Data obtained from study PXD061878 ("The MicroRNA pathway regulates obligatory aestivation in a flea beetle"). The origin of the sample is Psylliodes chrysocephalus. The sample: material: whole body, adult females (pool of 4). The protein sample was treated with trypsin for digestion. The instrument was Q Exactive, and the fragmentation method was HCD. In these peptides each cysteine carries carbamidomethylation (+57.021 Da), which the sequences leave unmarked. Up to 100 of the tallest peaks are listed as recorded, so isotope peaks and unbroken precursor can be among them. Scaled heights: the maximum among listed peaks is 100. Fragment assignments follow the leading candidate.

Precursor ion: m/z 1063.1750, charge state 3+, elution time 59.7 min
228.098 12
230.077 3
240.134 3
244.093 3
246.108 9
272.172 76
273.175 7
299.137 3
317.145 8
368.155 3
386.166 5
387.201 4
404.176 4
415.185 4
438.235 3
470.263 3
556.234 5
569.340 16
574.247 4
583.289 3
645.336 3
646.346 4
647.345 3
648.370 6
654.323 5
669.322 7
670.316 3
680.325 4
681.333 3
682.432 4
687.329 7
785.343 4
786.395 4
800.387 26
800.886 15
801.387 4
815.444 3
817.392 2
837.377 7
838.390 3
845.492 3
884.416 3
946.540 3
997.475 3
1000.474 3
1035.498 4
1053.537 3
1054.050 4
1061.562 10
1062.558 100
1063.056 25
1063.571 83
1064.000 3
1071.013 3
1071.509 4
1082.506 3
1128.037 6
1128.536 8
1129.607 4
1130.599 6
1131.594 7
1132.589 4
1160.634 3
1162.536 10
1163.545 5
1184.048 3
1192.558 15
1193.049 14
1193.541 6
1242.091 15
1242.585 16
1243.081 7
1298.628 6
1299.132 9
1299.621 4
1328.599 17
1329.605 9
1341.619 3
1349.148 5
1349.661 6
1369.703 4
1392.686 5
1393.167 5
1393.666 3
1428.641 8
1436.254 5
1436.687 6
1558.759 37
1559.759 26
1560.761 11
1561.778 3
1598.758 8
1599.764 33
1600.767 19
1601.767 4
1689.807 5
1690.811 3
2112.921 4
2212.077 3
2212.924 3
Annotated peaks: 272.17 y2 +PR, 387.20 y3 +D, 837.38 y7, 1162.54 y10 +PLD, 1599.76 y14, 800.39 y14++, 1035.50 y19++, 1071.01 y20++ +A, 1128.04 y21++ +N, 1192.56 y22++ +E, 1242.09 y23++ +V, 1298.63 y24++ +L, 1349.15 y25++ +T, 1392.69 y26++ +S, 246.11 b3 +SSA, 317.15 b4 +A, 404.18 b5 +S, 228.10 b3-H2O, 299.14 b4-H2O, 386.17 b5-H2O, 574.25 b7-H2O, 687.33 b8-H2O, 786.40 b9-H2O, 244.09 internal-EN, 438.24 internal-DPPK, 648.37 internal-PPKDPL, 273.18 y2 M+1, 800.89 y14++ M+1, 801.39 y14++ M+2, 1071.51 y20++ M+1, 1128.54 y21++ M+1, 1163.55 y10 M+1, 1193.05 y22++ M+1, 1193.54 y22++ M+2, 1242.59 y23++ M+1, 1243.08 y23++ M+2, 1299.13 y24++ M+1, 1349.66 y25++ M+1, 1600.77 y14 M+1, 1601.77 y14 M+2
Matches:
1. SSAASSTLVENAANAVDPPKDPLDTSFDDPR - confident
Elemental formula: C134H211N37O53
Calculated mass: 3186.4953 Da
Share of listed intensity explained: 44%
Bonds covered: 15 of 30
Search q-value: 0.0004
Taxon: Psylliodes chrysocephalus
Order not fixed by the main ion series: S1-A3, A13-D17, P18-D21, P22-D24, T25-D28, P30-R31